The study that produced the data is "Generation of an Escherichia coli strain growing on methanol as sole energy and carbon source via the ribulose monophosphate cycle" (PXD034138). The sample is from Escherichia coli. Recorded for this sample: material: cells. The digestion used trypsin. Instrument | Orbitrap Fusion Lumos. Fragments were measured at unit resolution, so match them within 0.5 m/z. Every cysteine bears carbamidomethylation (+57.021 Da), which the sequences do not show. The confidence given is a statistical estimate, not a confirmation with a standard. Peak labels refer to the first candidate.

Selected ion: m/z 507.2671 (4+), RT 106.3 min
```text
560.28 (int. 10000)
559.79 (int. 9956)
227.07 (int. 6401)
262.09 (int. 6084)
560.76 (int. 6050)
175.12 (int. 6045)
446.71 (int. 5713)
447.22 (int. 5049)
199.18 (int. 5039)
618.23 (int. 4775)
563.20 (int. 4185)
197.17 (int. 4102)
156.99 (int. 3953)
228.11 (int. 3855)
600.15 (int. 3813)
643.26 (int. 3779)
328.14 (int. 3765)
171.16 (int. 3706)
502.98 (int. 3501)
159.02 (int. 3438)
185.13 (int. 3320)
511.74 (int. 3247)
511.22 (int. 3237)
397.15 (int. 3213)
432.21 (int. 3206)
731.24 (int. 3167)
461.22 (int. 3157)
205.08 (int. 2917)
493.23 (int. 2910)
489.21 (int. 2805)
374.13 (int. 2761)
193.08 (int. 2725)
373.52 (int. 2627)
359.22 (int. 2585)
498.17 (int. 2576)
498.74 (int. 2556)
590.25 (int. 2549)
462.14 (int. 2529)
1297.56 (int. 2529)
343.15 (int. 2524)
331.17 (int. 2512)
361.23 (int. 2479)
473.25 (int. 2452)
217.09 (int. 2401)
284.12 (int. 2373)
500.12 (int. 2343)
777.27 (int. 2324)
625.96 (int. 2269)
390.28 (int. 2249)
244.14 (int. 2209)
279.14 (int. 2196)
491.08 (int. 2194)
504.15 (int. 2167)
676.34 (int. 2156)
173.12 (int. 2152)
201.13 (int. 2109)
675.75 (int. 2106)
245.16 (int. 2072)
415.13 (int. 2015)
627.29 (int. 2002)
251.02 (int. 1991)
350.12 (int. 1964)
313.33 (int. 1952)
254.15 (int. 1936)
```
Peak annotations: 175.12 = y1 | 511.74 = y8 2+ | 559.79 = y9 2+ | 675.75 = y11 2+ | 563.20 = b5 | 676.34 = b6 | 777.27 = b7 | 313.33 = y2-H2O | 193.08 = a2 | 331.17 = y2 or b3-H2O | 618.23 = b11 2+ or b16 3+ | 502.98 = precursor-H2O 4+
Possible peptides: {"GYKLTLTMPETMSIERR": "99%"}
Chemical formula: C87H148N24O27S2 | Calculated mass: 2025.0387 Da | Error: +0.3 ppm | Explained intensity: 21% | Bond coverage: 6 of 16 | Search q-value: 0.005 | From protein: Cysteine synthase A (cysK, P0ABK6) | Position in protein: 85-101 | Protein's organism: Escherichia coli | Neutral mass: 2025.039 Da | Residues whose order the peaks leave open: G1-T5, E10-R16